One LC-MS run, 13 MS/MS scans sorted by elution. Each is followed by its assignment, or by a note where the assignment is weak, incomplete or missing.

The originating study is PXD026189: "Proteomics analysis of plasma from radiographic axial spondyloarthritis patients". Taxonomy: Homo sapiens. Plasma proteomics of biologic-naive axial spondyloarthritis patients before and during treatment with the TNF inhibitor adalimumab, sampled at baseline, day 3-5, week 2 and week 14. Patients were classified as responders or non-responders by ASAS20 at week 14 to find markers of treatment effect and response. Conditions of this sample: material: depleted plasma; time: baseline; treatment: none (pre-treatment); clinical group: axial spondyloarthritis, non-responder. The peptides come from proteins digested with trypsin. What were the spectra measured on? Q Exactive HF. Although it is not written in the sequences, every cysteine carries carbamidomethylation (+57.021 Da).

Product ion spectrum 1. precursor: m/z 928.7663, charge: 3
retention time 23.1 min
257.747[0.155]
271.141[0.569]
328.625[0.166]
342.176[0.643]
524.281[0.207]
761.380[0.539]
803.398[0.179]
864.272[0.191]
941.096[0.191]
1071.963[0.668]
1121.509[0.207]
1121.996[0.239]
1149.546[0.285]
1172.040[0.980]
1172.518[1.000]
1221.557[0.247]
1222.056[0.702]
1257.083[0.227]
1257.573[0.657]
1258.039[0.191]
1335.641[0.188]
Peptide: GNVAVTVSGHTCQHWSAQ[+0.9840]TPHTHNR isolated at M+1
Confidence: good, 85%
Not ruled out: n/a
PTMs: deamidation on Q18
Chemical formula: C116H175N41O38S
Share of listed intensity explained: 65%
Peak assignments: 271.14 = b3 | 342.18 = b4 | 524.28 = b6-H2O | 761.38 = y6 | 1071.96 = y18++ | 1121.51 = y19++ | 1149.55 = y10 | 1172.04 = y20++ | 1221.56 = y21++ | 1222.06 = y21++ 13C | 1257.08 = y22++ | 1335.64 = y11

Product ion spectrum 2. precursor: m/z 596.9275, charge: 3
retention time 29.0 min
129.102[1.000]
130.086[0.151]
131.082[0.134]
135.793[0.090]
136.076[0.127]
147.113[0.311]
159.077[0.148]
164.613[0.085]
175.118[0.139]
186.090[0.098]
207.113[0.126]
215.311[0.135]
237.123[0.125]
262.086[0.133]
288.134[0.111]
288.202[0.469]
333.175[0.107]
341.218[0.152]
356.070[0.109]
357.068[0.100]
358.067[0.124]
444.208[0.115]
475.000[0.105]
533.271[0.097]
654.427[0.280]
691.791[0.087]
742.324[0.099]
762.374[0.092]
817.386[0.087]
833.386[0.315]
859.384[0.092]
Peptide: ASFTCTCKPGW[+31.9898]QGEK
Confidence: good, 85%
Not ruled out: n/a
PTMs: dioxidation on W11
Chemical formula: C75H113N21O26S2
Share of listed intensity explained: 50%
Peak assignments: 129.10 = y1-H2O | 130.09 = y1-NH3 | 131.08 = a2 | 147.11 = y1 | 159.08 = b2 | 288.13 = b3-H2O | 333.18 = y3 | 444.21 = y4-NH3 | 691.79 = y11++ | 742.32 = y12++ | 833.39 = y7 | 859.38 = y14++

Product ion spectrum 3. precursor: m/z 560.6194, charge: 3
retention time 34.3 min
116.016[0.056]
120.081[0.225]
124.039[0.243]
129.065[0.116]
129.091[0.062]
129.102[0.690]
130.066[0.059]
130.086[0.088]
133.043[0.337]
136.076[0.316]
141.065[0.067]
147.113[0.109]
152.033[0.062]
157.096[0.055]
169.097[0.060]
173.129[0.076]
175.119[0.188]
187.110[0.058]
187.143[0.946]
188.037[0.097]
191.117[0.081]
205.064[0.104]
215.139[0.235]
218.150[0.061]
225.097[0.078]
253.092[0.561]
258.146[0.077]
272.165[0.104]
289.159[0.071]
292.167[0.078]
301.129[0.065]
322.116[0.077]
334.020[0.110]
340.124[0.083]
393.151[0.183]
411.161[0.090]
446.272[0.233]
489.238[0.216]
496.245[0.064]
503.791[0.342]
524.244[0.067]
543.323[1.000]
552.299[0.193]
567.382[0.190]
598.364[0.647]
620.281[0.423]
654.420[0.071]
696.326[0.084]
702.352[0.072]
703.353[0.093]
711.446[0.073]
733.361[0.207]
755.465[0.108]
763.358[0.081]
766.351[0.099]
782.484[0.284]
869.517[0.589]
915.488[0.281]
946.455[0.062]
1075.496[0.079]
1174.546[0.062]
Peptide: TLYKVQ[+0.9840]NECPGITR
Confidence: fair, 70%
Not ruled out: TLYKVQN[+0.9840]ECPGITR (speculative, 25%)
Peak assignments, assuming the first: 133.04 = immonium C(cam) | 136.08 = immonium Y | 175.12 = y1 | 187.14 = a2 | 215.14 = b2 | 272.17 = y5++ | 446.27 = y4 | 489.24 = y12+++ | 543.32 = y5 | 703.35 = y6 | 733.36 = y12++ | 946.46 = y8 | 1075.50 = y9 | 1174.55 = y10

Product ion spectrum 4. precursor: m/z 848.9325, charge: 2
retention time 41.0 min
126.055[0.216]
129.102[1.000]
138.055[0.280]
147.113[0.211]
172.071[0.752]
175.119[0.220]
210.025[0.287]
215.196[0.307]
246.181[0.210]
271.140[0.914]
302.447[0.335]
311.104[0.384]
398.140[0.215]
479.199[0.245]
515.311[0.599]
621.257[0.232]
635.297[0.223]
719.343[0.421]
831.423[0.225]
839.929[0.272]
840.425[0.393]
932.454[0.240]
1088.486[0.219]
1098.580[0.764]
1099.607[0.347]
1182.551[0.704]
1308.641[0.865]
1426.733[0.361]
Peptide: NGVAQEPVHLDSPAIK + a sodium ion in place of a proton (+21.982 Da) (site open)
Confidence: good, 90%
Not ruled out: n/a
Peak assignments: 129.10 = y1-H2O | 147.11 = y1 | 172.07 = b2 | 271.14 = b3 | 515.31 = y5 | 635.30 = b12++ | 719.34 = b14++ | 839.93 = parent-H2O++ | 840.43 = parent-NH3++ | 932.45 = b9 | 1098.58 = y10 | 1182.55 = b11 | 1426.73 = y13

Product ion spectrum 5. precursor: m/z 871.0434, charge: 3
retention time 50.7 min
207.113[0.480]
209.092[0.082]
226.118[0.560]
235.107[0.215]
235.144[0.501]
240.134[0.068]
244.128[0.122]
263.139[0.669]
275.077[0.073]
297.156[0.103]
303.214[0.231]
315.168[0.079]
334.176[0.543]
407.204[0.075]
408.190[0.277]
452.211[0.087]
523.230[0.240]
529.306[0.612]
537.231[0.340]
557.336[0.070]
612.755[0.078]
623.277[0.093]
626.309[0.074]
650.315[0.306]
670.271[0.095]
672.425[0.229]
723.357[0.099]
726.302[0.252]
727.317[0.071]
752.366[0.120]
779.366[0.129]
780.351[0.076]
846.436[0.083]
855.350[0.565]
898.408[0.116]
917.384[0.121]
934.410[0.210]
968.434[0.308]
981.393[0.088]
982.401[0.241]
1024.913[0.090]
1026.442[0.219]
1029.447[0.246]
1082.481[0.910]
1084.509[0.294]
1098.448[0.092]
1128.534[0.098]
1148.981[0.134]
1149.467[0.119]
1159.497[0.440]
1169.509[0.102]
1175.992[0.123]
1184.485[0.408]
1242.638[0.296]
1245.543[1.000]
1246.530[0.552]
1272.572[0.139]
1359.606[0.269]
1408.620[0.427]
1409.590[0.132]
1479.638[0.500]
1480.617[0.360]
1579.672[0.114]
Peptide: DKATFGCHDGYSLD[-18.0106]GPEEIECTK
Confidence: tentative, 40%
Not ruled out: DKATFGCHDGYSLDGPE[-18.0106]EIECTK (tentative, 40%); DKATFGCHDGYSLDGPEE[-18.0106]IECTK (speculative, 5%)
Peak assignments, assuming the first: 226.12 = b2-H2O | 244.13 = b2 | 297.16 = b3-H2O | 315.17 = b3 | 408.19 = y3 | 523.23 = y9-NH3++ | 537.23 = y4 | 650.32 = y5 | 670.27 = b12++ | 779.37 = y6 | 917.38 = b8 | 981.39 = b18++ | 1024.91 = y18++ | 1098.45 = y19++ | 1148.98 = y20++ | 1159.50 = y10 | 1175.99 = y21-NH3++ | 1184.49 = y21++ | 1272.57 = y11 | 1359.61 = y12 | 1579.67 = y14

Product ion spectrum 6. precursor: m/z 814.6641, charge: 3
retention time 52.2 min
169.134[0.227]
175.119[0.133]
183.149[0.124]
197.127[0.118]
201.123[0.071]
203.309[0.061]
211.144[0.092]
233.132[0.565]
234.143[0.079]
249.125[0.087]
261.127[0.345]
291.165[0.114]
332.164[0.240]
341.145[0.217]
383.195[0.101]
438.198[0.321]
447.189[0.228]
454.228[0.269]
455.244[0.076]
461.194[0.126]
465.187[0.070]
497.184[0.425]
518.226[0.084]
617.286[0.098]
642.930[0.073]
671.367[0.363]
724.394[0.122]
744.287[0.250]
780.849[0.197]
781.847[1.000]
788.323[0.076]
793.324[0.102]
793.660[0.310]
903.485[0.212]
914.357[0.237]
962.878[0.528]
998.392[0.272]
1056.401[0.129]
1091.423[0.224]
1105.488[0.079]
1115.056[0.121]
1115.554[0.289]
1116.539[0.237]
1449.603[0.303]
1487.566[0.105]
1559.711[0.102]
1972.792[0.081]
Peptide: M[+15.9949]LADAPPQDPSCCSGALYYGSK with a potassium ion in place of a proton (+37.956 Da); the site is not settled
Confidence: good, 90%
Not ruled out: n/a
Peak assignments: 197.13 = b2-CH4SO | 233.13 = a2 | 234.14 = y2 | 261.13 = b2 | 291.17 = y3 | 332.16 = b3 | 447.19 = b4 | 454.23 = y4 | 518.23 = b5 | 617.29 = y5 | 793.32 = parent-CH4SO+++ | 914.36 = y16++ | 962.88 = y17++ | 998.39 = y18++ | 1091.42 = y20++ | 1105.49 = y10 | 1449.60 = y13

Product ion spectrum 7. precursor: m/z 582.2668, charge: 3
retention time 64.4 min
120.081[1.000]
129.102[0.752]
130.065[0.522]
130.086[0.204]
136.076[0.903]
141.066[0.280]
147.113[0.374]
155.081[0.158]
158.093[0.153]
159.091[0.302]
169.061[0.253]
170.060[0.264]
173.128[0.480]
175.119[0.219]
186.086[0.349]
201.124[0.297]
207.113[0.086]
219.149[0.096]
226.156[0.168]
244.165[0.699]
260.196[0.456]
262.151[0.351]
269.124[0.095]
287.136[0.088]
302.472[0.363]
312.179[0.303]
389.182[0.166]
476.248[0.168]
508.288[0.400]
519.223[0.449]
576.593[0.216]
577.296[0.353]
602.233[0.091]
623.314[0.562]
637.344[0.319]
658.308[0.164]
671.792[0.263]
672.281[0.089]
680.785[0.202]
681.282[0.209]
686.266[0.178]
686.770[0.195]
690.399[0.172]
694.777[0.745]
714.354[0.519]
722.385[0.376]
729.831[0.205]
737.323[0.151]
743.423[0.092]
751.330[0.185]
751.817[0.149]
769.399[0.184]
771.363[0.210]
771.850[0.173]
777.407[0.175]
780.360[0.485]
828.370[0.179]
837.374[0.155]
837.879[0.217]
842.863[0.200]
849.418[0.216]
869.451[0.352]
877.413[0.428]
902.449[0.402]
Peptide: ANTVQEATFQMELPK, carrying a calcium ion in place of two protons (+37.947 Da) at an undetermined site
Confidence: tentative, 40%
Not ruled out: n/a
Peak assignments: 120.08 = immonium F | 129.10 = y1-H2O | 130.09 = y1-NH3 | 147.11 = y1 | 158.09 = a2 | 169.06 = b2-NH3 | 186.09 = b2 | 226.16 = y2-H2O | 244.17 = y2 | 269.12 = b3-H2O | 287.14 = b3 | 576.59 = parent-NH3+++ | 671.79 = y11-NH3++ | 714.35 = b7 | 729.83 = y12++ | 771.36 = y13-H2O++ | 771.85 = y13-NH3++ | 780.36 = y13++ | 828.37 = y14-H2O++ | 837.37 = y14++ | 837.88 = y14++ 13C

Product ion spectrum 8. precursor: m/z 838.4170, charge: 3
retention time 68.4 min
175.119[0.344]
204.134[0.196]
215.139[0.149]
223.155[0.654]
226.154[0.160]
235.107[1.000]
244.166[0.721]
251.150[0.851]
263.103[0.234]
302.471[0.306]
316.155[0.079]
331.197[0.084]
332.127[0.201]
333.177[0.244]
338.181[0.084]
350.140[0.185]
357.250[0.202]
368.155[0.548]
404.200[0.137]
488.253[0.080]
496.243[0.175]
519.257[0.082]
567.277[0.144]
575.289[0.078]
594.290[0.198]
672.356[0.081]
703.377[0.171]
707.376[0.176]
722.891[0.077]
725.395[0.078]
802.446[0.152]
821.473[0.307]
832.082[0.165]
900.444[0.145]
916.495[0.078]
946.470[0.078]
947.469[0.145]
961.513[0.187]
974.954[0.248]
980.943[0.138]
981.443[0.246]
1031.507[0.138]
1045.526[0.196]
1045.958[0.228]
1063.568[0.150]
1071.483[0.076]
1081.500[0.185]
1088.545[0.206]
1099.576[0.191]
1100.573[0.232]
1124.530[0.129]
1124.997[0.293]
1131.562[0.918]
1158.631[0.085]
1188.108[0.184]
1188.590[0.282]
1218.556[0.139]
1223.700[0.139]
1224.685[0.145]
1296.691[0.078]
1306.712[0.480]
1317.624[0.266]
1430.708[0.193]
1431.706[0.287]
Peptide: HLSLLTTLSN[+0.9840]RVCSQYAAYGEK isolated at M+1
Confidence: tentative, 45%
Not ruled out: HLSLLTTLSNRVCSQ[+0.9840]YAAYGEK isolated at M+1 (speculative, 15%)
Peak assignments, assuming the first: 223.16 = a2 | 251.15 = b2 | 316.16 = y3-NH3 | 333.18 = y3 | 338.18 = b3 | 496.24 = y4 | 567.28 = y5 | 832.08 = parent-H2O+++ | 974.95 = y17++ | 1031.51 = y18++ | 1063.57 = b10-H2O | 1131.56 = y20++ | 1188.11 = y21++

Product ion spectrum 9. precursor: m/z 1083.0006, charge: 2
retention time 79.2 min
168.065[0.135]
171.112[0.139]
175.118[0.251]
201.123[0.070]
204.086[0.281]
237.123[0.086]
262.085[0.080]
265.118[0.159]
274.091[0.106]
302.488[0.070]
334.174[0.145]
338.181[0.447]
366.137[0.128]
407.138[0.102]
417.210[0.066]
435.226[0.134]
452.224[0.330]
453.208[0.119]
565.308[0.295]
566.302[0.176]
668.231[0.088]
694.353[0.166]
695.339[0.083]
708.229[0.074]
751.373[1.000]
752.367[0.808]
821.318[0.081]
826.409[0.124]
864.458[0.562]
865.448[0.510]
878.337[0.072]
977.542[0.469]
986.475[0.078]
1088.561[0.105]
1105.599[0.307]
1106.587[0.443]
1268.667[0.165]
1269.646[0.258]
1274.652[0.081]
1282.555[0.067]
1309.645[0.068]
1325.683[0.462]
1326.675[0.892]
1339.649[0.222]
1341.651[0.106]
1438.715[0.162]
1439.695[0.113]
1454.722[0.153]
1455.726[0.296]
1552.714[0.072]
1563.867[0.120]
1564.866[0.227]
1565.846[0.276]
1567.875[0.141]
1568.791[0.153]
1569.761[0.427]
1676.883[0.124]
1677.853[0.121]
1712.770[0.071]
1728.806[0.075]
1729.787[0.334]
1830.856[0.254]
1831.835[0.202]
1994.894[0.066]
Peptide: AVYTCN[+0.9840]EGYQLLGEINYR isolated at M+1
Confidence: tentative, 50%
Not ruled out: AVYTCNEGYQ[+0.9840]LLGEINYR isolated at M+1 (tentative, 40%)
Peak assignments, assuming the first: 171.11 = b2 | 175.12 = y1 | 237.12 = internal YT-CO | 262.09 = internal TC | 265.12 = internal YT | 334.17 = b3 | 338.18 = y2 | 417.21 = b4-H2O | 435.23 = b4 | 452.22 = y3 | 565.31 = y4 | 694.35 = y5 | 751.37 = y6 | 821.32 = b7-H2O | 864.46 = y7 | 878.34 = b8-H2O | 977.54 = y8 | 1088.56 = y9-NH3 | 1105.60 = y9 | 1268.67 = y10 | 1282.56 = b11-H2O | 1325.68 = y11 | 1454.72 = y12 | 1455.73 = y12 13C | 1552.71 = y13-NH3 | 1569.76 = y13 | 1712.77 = b15 | 1729.79 = y14

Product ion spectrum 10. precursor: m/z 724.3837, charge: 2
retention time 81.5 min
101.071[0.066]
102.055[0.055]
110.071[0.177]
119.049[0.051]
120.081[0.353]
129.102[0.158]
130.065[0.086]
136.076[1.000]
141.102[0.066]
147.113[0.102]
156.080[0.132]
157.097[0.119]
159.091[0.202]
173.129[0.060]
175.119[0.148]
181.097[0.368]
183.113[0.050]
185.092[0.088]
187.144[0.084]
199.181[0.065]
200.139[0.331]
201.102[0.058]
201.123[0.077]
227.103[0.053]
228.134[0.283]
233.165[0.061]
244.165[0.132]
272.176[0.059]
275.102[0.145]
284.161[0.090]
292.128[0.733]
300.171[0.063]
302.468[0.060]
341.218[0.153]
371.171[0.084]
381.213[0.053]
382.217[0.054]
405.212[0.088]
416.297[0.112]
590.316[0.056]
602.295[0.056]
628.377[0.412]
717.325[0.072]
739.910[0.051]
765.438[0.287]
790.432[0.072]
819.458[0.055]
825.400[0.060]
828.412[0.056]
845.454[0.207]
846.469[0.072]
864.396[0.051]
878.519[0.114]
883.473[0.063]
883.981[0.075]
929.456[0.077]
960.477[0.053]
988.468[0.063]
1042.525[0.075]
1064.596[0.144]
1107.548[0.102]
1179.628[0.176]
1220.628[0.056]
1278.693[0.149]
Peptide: NLIFDPNNYLPK
Confidence: firm, 99%
Not ruled out: n/a
PTMs: none
Chemical formula: C68H102N16O19
Share of listed intensity explained: 34%
Peptide ends: one end was not made by the enzyme
Peak assignments: 120.08 = immonium F | 129.10 = y1-H2O | 136.08 = immonium Y | 147.11 = y1 | 200.14 = a2 | 228.13 = b2 | 244.17 = y2 | 341.22 = b3 | 602.30 = internal PNNYL | 845.45 = y7 | 960.48 = y8 | 1107.55 = y9 | 1220.63 = y10

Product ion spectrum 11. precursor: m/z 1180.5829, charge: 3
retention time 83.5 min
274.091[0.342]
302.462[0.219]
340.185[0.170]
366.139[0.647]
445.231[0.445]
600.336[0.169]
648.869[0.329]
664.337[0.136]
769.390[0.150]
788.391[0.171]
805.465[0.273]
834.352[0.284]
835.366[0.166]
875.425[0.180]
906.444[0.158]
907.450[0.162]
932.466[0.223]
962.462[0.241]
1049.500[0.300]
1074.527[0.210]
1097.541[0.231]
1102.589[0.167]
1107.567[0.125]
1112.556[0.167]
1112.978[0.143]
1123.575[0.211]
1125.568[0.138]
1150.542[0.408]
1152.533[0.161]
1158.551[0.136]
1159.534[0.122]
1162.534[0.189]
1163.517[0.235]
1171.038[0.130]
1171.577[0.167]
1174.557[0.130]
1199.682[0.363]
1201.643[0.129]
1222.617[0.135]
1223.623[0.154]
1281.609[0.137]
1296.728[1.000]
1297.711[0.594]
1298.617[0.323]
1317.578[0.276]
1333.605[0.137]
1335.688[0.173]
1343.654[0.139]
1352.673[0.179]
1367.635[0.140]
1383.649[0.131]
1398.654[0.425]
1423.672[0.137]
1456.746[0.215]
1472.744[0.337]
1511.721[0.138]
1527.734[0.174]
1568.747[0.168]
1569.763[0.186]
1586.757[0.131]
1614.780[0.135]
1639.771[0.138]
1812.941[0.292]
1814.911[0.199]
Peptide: RPFGTCDPKDYLIEDGTVHLVYGILEEPFR isolated at M+3
Confidence: tentative, 55%
Not ruled out: MESDFALLTLSDHEQRELYEAARVIQTAFR (speculative, 10%)
Peak assignments, assuming the first: 834.35 = b7 | 1123.58 = y9 | 1568.75 = y27++

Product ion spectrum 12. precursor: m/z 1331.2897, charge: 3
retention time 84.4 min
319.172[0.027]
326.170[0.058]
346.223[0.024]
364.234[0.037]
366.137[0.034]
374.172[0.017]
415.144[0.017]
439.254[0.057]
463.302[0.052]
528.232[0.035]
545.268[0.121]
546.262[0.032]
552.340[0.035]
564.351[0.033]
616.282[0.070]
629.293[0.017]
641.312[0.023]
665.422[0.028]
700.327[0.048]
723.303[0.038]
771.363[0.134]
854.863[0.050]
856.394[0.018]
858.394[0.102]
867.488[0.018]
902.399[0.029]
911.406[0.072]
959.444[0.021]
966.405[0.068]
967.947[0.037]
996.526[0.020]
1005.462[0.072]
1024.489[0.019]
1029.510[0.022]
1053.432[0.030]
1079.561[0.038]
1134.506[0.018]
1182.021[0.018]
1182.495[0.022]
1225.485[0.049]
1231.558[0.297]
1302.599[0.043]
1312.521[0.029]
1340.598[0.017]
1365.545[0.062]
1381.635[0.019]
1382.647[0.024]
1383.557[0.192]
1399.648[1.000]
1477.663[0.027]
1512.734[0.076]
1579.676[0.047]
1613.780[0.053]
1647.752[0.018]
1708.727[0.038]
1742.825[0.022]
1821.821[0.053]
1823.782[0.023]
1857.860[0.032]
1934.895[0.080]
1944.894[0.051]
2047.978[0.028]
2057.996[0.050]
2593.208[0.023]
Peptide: LHDNQN[+0.9840]GWSGDSAPVELILSDETLPAPEFSPEPESGR
Confidence: fair, 70%
Not ruled out: LHDNQ[+0.9840]NGWSGDSAPVELILSDETLPAPEFSPEPESGR (speculative, 15%); LHDN[+0.9840]QNGWSGDSAPVELILSDETLPAPEFSPEPESGR (speculative, 10%)
Peak assignments, assuming the first: 319.17 = y3 | 326.17 = internal PVE | 374.17 = internal PEF | 439.25 = internal PVEL | 545.27 = y5 | 552.34 = internal PVELI | 616.28 = y11++ | 629.29 = internal PAPEFS | 665.42 = internal PVELIL | 700.33 = y13++ | 723.30 = b6 | 771.36 = y7 | 854.86 = b16++ | 858.39 = y8 | 902.40 = b17-H2O++ | 911.41 = b17++ | 966.41 = b8 | 967.95 = b18++ | 1005.46 = y9 | 1024.49 = b19++ | 1053.43 = b9 | 1134.51 = y10 | 1225.49 = b11 | 1231.56 = y11 | 1302.60 = y12 | 1312.52 = b12 | 1365.55 = b13-H2O | 1381.64 = y13-H2O | 1382.65 = y13-H2O 13C | 1383.56 = b13 | 1399.65 = y13 | 1512.73 = y14 | 1579.68 = b15 | 1613.78 = y15 | 1708.73 = b16 | 1742.83 = y16 | 1857.86 = y17 | 1934.90 = b18 | 1944.89 = y18 | 2047.98 = b19 | 2593.21 = b24

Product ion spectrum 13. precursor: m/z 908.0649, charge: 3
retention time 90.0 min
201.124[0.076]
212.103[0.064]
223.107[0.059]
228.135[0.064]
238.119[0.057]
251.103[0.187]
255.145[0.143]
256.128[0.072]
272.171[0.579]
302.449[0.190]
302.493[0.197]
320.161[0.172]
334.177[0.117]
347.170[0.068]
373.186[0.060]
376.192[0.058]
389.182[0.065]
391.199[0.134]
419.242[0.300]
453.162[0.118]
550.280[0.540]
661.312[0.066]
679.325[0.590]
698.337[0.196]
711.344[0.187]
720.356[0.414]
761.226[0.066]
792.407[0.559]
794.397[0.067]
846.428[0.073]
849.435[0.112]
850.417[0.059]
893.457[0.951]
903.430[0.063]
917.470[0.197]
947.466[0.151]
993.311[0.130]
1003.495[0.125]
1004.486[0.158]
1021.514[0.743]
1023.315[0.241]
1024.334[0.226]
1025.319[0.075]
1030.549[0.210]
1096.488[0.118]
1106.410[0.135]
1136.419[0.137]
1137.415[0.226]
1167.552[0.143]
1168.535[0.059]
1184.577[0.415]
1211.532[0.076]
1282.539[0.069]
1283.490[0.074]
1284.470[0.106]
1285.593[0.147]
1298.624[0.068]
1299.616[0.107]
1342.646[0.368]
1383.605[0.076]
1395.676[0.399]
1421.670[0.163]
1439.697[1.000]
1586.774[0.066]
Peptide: GVYSSDVFDIFPGTYQTLEMFPR, carrying an iron(III) ion in place of three protons (+52.911 Da) at an undetermined site
Confidence: good, 90%
Not ruled out: n/a
Peak assignments: 223.11 = internal YS-CO | 238.12 = internal PGT-H2O | 251.10 = internal YS | 255.15 = y2-NH3 | 256.13 = internal PGT | 272.17 = y2 | 320.16 = b3 | 389.18 = b4-H2O | 419.24 = y3 | 550.28 = y4 | 661.31 = y5-H2O | 679.33 = y5 | 711.34 = y12-H2O++ | 720.36 = y12++ | 761.23 = b7 | 792.41 = y6 | 850.42 = y14++ | 893.46 = y7 | 1003.50 = y8-H2O | 1004.49 = y8-NH3 | 1021.51 = y8 | 1023.32 = b9 | 1136.42 = b10 | 1167.55 = y9-NH3 | 1184.58 = y9 | 1283.49 = b11 | 1342.65 = y11 | 1421.67 = y12-H2O | 1439.70 = y12 | 1586.77 = y13